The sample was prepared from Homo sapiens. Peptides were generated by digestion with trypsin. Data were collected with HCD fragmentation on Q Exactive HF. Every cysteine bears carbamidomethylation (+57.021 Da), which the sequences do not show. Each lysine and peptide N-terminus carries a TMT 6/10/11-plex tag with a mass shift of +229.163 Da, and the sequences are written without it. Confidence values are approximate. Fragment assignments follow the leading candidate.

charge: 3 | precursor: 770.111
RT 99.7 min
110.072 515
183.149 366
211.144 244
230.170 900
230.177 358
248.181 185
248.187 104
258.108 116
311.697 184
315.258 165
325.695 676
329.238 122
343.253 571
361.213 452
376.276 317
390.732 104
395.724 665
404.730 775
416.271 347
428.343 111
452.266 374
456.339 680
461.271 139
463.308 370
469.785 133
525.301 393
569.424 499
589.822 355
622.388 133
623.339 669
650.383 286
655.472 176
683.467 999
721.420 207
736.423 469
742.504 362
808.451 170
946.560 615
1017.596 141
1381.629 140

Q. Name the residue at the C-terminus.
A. Lysine (K)

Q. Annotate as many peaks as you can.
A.
mz,ion
230.17,cleaved tag
404.73,b6 2+
325.70,b4 2+
623.34,y3
395.72,b6-H2O 2+
946.56,y6
110.07,imm H
736.42,y4
361.21,b5 2+
525.30,b8 2+
452.27,b7-H2O 2+
463.31,y2
183.15,PI-CO internal
589.82,b9 2+
416.27,b2
376.28,y1
650.38,b4
211.14,PI internal
721.42,b5
808.45,b6
1017.60,y7
461.27,b7 2+
622.39,a4
329.24,b1
258.11,QE internal

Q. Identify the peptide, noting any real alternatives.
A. VSPHASLQELAPIICSK, 99%